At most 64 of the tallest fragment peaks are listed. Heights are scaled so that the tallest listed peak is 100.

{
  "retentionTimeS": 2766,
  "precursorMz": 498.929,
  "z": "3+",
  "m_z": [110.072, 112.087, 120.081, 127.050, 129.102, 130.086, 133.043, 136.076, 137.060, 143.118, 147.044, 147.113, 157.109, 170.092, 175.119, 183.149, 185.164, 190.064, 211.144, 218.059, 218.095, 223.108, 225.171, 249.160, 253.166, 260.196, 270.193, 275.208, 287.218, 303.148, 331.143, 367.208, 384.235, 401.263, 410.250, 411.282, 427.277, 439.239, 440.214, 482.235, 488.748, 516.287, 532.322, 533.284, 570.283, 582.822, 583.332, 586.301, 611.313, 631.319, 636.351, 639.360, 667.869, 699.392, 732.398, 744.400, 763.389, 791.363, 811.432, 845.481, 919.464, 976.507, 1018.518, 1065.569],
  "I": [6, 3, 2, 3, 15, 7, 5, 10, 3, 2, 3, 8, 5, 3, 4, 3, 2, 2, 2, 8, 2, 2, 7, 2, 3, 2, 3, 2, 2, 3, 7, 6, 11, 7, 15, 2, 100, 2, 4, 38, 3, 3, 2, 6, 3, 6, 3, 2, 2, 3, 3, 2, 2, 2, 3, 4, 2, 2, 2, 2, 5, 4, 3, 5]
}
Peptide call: C(cam)GIVGYIGRDEKK
How sure: 99%
Mods: carbamidomethylation on C1
Chemical formula: C64H107N19O20S
Protein: Glutamine--fructose-6-phosphate aminotransferase [isomerizing] (glmS, A0AAI8MKF6)
Position in protein: 2-14
Organism: Helicobacter cinaedi
Precursor neutral mass: 1493.765 Da
Order not shown by the fragments: G5-Y6, G8-R9, D10-E11
Fragment annotation: 112.087 [Imm-R-NH3] | 129.102 [y1-H2O] | 130.086 [y1-NH3] | 133.043 [a1] | 136.076 [Imm-Y] | 147.113 [y1] | 190.064 [a2] | 218.059 [b2] | 275.208 [y2] | 303.148 [a3] | 331.143 [b3] | 488.748 [b9^2] | 533.284 [y9^2] | 582.822 [y10^2] | 639.360 [y11^2] | 667.869 [y12^2] | 732.398 [y6] | 763.389 [b7] | 845.481 [y7] | 976.507 [b9] | 1065.569 [y9]

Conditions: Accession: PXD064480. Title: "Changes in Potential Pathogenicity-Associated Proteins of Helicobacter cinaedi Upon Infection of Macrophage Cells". The biological material was derived from Helicobacter cinaedi CCUG 18818 = ATCC BAA-847. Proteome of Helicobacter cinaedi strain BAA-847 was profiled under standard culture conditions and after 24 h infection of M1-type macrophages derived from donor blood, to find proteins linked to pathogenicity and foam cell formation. Sample details: strain: ATCC BAA-847. The digesting enzyme was trypsin. Mass spectrometer used: Q Exactive HF.